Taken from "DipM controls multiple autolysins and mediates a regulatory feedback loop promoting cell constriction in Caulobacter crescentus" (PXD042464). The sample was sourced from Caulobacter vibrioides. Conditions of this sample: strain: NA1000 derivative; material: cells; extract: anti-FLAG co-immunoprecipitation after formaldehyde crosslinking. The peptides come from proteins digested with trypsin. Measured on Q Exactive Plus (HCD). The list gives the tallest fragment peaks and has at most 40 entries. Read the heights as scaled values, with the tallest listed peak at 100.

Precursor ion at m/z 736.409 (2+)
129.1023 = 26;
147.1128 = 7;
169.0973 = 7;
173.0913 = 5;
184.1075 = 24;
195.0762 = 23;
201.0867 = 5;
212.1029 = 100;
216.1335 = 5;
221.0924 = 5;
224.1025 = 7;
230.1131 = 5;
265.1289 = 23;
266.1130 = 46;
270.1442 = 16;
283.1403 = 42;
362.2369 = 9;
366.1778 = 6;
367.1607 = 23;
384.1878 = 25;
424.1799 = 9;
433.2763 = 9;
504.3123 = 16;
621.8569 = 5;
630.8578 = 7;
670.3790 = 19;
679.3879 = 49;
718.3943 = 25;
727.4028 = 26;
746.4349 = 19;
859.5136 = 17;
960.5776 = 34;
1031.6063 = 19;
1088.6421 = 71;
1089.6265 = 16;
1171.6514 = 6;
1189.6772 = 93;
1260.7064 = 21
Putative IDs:
1) NPATGATIEIAASKK (near certain, 99%)
Molecular formula: C63H110N18O22; Theoretical neutral mass: 1470.8042 Da; Matched intensity: 93%; Source protein: DNA-binding protein HU (CCNA_02416, A0A0H3CAE3); Taxon: Caulobacter vibrioides; Neutral mass: 1470.803 Da; Order taken from the database: E9-I10, S13-K14
Explained peaks: 129.1023 (y1-H2O) | 147.1128 (y1) | 169.0973 (internal PA) | 173.0913 (internal AT) | 184.1075 (a2) | 195.0762 (b2-NH3) | 212.1029 (b2) | 216.1335 (internal SK) | 230.1131 (internal ATG) | 265.1289 (b3-H2O) | 266.1130 (b3-NH3) | 270.1442 (internal PAT) | 283.1403 (b3) | 362.2369 (y3) | 366.1778 (b4-H2O) | 367.1607 (b4-NH3) | 384.1878 (b4) | 424.1799 (b5-NH3) | 433.2763 (y4) | 504.3123 (y5) | 621.8569 (y13-H2O++) | 630.8578 (y13++) | 670.3790 (y14-H2O++) | 679.3879 (y14++) | 727.4028 (precursor-H2O++) | 746.4349 (y7) | 859.5136 (y8) | 960.5776 (y9) | 1031.6063 (y10) | 1088.6421 (y11) | 1171.6514 (y12-H2O) | 1189.6772 (y12) | 1260.7064 (y13)